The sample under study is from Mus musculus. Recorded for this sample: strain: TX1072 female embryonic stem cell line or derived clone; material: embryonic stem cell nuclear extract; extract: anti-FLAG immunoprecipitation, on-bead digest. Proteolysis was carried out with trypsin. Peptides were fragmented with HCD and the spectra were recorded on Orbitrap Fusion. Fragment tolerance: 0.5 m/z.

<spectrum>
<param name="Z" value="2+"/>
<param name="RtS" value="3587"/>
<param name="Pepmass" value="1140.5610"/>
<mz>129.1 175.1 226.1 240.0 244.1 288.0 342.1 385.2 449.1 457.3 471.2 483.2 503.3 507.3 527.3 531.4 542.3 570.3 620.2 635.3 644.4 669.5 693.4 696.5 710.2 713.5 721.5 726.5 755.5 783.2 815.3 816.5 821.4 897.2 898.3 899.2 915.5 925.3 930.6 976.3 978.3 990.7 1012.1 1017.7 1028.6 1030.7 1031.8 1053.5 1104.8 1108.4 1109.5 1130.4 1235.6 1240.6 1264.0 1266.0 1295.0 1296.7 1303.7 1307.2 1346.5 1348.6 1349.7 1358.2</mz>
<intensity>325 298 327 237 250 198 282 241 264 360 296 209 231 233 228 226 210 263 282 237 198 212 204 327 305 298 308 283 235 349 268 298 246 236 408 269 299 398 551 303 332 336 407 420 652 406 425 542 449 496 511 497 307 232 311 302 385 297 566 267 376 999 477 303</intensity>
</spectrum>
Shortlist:
#1 INENVSSSTPFSSPVNLSTSGR, 0.90
Modifications: none
Monoisotopic mass: 2279.1030 Da
Intensity explained: 25%
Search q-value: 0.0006
Protein match: Bromodomain adjacent to zinc finger domain protein 2B (Baz2b, A2AUY4)
Neutral mass: 2279.107 Da
Stretches of unproven order: I1-N4, S6-T9, P10-F11, P14-N16, S18-G21
Assignments: 175.1 -> y1, 507.3 -> y5, 620.2 -> y6, 930.6 -> y9, 1017.7 -> y10, 1104.8 -> y11, 1348.6 -> y13, 471.2 -> b4, 570.3 -> b5, 816.5 -> y8-NH3, 726.5 -> b7-H2O, 915.5 -> b9-NH3, 542.3 -> a5, 1349.7 -> y13 M+1